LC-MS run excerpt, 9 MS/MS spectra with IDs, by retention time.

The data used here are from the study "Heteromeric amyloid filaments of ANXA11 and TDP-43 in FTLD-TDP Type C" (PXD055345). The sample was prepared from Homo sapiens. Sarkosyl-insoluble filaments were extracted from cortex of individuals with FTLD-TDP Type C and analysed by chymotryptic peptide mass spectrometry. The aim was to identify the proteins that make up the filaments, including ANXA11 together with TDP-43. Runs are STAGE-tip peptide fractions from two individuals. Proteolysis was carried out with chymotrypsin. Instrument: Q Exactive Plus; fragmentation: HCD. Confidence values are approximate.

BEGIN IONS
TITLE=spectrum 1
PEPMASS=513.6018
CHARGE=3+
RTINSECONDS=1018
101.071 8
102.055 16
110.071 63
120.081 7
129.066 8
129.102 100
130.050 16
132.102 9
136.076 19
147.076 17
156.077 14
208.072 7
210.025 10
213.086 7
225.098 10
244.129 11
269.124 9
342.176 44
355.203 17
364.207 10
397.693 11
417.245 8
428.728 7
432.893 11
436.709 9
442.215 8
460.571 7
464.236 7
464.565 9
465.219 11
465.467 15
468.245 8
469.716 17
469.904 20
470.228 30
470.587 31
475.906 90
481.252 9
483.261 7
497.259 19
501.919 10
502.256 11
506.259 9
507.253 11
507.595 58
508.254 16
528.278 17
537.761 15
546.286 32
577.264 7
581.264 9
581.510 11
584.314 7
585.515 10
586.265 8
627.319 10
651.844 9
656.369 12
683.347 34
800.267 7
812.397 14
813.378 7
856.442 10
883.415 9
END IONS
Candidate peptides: {"ERLEKAEHEREL": "99%"}
Fragment ions: 110.071 [Imm-H], 507.595 [prec-H2O³⁺], 342.176 [y5²⁺], 683.347 [y5], 546.286 [y4], 470.587 [y11³⁺], 497.259 [b8²⁺], 355.203 [b6-H2O²⁺], 528.278 [b4], 102.055 [a1], 812.397 [y6], 656.369 [b5], 397.693 [y6-H2O²⁺], 856.442 [b7], 627.319 [y10²⁺], 364.207 [b6²⁺], 132.102 [y1], 269.124 [b2-NH3], 506.259 [y8²⁺], 883.415 [y7], 417.245 [y3], 442.215 [y7²⁺], 428.728 [b7²⁺]

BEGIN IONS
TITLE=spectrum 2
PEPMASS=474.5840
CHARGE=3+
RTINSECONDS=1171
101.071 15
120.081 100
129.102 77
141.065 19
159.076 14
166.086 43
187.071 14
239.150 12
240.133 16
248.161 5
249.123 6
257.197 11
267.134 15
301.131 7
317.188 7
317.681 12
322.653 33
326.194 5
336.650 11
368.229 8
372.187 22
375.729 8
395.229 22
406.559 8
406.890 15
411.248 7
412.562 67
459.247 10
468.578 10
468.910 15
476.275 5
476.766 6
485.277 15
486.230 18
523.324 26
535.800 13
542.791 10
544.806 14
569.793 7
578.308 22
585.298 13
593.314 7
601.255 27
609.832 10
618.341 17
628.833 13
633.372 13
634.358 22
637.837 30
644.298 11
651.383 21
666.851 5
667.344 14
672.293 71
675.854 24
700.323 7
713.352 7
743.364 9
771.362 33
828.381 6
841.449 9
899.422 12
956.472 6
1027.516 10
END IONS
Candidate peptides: {"ADEREAVQKKTF": "99%"}
Fragment ions: 120.081 [Imm-F], 672.293 [b6], 412.562 [y10³⁺], 166.086 [y1], 771.362 [b7], 601.255 [b5], 523.324 [y4], 675.854 [y11²⁺], 578.308 [b10²⁺], 395.229 [y3], 634.358 [y5-NH3], 651.383 [y5], 486.230 [EREA internal], 618.341 [y10²⁺], 267.134 [y2], 101.071 [Imm-Q], 468.910 [prec-NH3³⁺], 667.344 [y11-NH3²⁺], 159.076 [a2], 187.071 [b2], 628.833 [b11²⁺], 633.372 [y5-H2O], 899.422 [b8], 317.681 [y5-NH3²⁺], 336.650 [b6²⁺], 257.197 [KK internal], 644.298 [a6], 1027.516 [b9], 609.832 [y10-NH3²⁺], 468.578 [prec-H2O³⁺], 743.364 [a7], 375.729 [y6²⁺], 411.248 [y7²⁺], 317.188 [y5-H2O²⁺], 301.131 [b5²⁺], 569.793 [b10-NH3²⁺], 249.123 [y2-H2O], 666.851 [y11-H2O²⁺], 326.194 [y5²⁺]

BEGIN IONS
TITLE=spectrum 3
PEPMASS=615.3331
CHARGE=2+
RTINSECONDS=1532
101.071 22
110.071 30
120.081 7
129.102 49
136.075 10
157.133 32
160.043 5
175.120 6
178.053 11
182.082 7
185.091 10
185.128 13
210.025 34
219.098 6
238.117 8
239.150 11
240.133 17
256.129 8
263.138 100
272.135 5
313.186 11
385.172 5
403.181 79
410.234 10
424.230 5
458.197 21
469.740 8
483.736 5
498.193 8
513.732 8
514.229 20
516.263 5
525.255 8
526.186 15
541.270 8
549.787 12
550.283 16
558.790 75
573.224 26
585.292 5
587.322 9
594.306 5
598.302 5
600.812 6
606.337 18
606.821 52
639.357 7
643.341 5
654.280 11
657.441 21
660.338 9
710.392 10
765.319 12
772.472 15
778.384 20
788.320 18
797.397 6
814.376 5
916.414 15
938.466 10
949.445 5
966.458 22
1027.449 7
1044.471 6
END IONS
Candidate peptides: {"RDADDLQKRL": "99%"}
Fragment ions: 606.821 [prec-NH3²⁺], 573.224 [b5], 101.071 [Imm-Q], 458.197 [b4], 657.441 [y5], 606.337 [prec-H2O²⁺], 550.283 [b9²⁺ 13C], 772.472 [y6], 549.787 [b9²⁺], 541.270 [b9-NH3²⁺], 272.135 [b2], 814.376 [b7]

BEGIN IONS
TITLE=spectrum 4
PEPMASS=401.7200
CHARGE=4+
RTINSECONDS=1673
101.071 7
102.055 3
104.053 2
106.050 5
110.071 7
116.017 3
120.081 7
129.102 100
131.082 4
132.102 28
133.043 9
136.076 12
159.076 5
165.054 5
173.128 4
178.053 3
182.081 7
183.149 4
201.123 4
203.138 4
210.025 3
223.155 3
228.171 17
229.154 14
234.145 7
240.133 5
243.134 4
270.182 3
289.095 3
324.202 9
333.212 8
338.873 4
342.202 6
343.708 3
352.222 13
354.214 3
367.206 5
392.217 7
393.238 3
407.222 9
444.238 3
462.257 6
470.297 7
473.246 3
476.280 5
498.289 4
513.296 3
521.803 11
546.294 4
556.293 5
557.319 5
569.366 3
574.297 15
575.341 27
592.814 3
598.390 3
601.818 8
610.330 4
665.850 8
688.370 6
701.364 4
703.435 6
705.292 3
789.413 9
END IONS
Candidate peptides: {"SRKAAAKESLC(+57.02)QAAL": "90%"}
Fragment ions: 132.102 [y1], 521.803 [b10²⁺], 133.043 [Imm-C(cam)], 601.818 [b11²⁺], 665.850 [b12²⁺], 101.071 [Imm-Q], 203.138 [y2], 701.364 [b13²⁺], 592.814 [b11-H2O²⁺], 444.238 [b12³⁺], 102.055 [Imm-E]

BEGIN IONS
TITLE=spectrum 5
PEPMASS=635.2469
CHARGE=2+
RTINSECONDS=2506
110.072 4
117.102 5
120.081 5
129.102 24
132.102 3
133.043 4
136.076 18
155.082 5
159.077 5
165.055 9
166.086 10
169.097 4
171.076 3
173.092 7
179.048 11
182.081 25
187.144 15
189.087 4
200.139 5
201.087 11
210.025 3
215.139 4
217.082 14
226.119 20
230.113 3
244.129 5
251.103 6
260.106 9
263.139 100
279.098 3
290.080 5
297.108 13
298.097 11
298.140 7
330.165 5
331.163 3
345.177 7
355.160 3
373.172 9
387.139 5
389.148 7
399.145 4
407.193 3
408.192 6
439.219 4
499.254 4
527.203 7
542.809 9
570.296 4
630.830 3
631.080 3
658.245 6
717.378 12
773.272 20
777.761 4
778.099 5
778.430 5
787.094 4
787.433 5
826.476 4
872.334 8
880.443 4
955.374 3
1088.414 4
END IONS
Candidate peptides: {"C(+57.02)HTQMDVTDY": "99%"}
Fragment ions: 182.081 [y1], 773.272 [b6], 136.076 [Imm-Y], 297.108 [y2], 298.097 [b2], 872.334 [b7], 527.203 [b4], 658.245 [b5], 387.139 [b6²⁺], 399.145 [b3], 1088.414 [b9], 133.043 [a1], 110.072 [Imm-H], 279.098 [y2-H2O], 955.374 [b8-H2O]

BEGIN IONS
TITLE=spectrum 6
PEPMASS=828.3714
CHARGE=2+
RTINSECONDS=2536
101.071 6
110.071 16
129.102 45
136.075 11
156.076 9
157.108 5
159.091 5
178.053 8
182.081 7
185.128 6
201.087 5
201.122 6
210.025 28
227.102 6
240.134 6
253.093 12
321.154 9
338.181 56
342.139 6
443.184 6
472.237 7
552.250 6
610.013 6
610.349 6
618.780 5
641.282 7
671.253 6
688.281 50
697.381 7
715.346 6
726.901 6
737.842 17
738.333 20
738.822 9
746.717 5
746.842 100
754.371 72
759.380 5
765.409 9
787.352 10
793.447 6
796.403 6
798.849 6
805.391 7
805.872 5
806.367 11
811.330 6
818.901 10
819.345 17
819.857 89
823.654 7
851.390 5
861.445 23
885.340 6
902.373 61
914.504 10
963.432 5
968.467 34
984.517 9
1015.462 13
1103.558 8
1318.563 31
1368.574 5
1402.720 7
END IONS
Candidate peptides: {"RMNNGDVDLTSDRY": "90%"}
Fragment ions: 819.857 [prec-NH3²⁺], 754.371 [y6], 902.373 [b8], 338.181 [y2], 688.281 [b6], 968.467 [y8], 1318.563 [b12], 737.842 [b13²⁺], 1015.462 [b9], 136.075 [Imm-Y], 787.352 [b7], 321.154 [y2-NH3], 641.282 [y5], 182.081 [y1], 443.184 [b8-NH3²⁺], 671.253 [b6-NH3], 885.340 [b8-NH3], 851.390 [y7-H2O], 618.780 [y11-H2O²⁺]

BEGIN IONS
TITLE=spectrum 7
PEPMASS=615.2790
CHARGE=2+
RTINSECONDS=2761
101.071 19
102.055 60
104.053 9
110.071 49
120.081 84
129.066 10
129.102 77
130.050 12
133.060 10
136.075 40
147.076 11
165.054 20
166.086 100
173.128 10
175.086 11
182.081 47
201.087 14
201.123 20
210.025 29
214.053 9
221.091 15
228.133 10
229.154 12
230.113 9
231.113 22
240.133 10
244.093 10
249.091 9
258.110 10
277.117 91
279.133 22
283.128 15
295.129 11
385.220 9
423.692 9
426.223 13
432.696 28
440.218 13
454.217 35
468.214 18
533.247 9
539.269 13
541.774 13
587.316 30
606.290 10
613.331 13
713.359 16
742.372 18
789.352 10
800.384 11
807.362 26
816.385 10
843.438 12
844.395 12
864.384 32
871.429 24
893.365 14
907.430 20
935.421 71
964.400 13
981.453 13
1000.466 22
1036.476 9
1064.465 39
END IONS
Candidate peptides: {"TM(+15.99)SRSLDGAEF": "99%"}
Fragment ions: 166.086 [y1], 277.117 [y2-H2O], 120.081 [Imm-F], 935.421 [b9], 102.055 [Imm-E], 1064.465 [b10], 864.384 [b8], 432.696 [b8²⁺], 807.362 [b7], 871.429 [b9-CH4SO], 1000.466 [b10-CH4SO], 907.430 [a9], 468.214 [b9²⁺], 221.091 [a2], 981.453 [y9], 800.384 [b8-CH4SO], 295.129 [y2], 244.093 [DGA internal], 789.352 [b7-H2O], 258.110 [GAE internal], 423.692 [b8-H2O²⁺], 1036.476 [a10], 104.053 [Imm-M], 249.091 [b2]

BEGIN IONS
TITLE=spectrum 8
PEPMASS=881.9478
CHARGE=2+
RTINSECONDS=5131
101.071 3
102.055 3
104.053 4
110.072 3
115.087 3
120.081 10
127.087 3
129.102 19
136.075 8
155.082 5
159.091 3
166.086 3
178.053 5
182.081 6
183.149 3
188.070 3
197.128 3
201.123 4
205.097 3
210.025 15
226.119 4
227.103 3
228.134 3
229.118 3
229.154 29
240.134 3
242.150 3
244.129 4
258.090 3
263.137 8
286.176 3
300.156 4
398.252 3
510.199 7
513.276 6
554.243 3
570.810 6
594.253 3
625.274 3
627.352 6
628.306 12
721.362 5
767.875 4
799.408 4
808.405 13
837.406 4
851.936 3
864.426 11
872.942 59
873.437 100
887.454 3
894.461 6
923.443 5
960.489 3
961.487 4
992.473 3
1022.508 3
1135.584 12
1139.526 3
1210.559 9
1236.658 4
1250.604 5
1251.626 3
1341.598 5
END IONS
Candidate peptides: {"QLRDDIVSGRLPC(+57.02)SF": "99%"}
Fragment ions: 873.437 [prec-NH3²⁺], 872.942 [prec-H2O²⁺], 1135.584 [y10], 628.306 [b5], 120.081 [Imm-F], 510.199 [y4], 513.276 [b4], 627.352 [b11²⁺], 570.810 [b10²⁺], 923.443 [y8], 799.408 [b14²⁺], 226.119 [VSG-H2O internal], 201.123 [DI-CO internal], 244.129 [VSG internal], 101.071 [a1], 229.118 [DI internal], 166.086 [y1], 1022.508 [y9], 398.252 [b3], 242.150 [b2], 258.090 [PC(+57.02) internal]

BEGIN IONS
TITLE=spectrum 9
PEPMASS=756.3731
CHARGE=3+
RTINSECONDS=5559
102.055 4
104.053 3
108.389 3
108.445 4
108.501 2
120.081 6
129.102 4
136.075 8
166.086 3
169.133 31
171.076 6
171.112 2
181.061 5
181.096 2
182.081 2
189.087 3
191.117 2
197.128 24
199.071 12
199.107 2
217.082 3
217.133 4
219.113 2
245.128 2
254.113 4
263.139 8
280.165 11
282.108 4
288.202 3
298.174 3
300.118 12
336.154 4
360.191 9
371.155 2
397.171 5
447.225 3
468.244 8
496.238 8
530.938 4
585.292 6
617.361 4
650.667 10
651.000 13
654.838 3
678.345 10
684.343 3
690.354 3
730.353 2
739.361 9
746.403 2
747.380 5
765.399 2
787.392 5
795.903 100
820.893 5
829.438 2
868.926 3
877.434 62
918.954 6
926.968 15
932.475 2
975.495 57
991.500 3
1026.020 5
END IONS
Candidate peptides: {"ESTPVYPNAGRYWETVERL": "99%"}
Fragment ions: 795.903 [y13²⁺], 877.434 [y14²⁺], 975.495 [y16²⁺], 169.133 [PV-CO internal], 197.128 [PV internal], 926.968 [y15²⁺], 651.000 [y16³⁺ 13C], 199.071 [b2-H2O], 300.118 [b3-H2O], 280.165 [TPV-H2O internal], 650.667 [y16³⁺], 360.191 [PVY internal], 496.238 [b5-H2O], 136.075 [Imm-Y], 263.139 [VY internal], 787.392 [y13-NH3²⁺], 397.171 [b4-H2O], 747.380 [y12²⁺], 1026.020 [y17²⁺], 617.361 [y5], 102.055 [a1], 288.202 [y2], 217.082 [b2], 189.087 [a2], 868.926 [y14-NH3²⁺], 298.174 [TPV internal], 654.838 [y10²⁺], 690.354 [y11²⁺], 171.112 [TP-CO internal], 746.403 [y6], 932.475 [y7], 181.096 [TP-H2O internal], 199.107 [TP internal]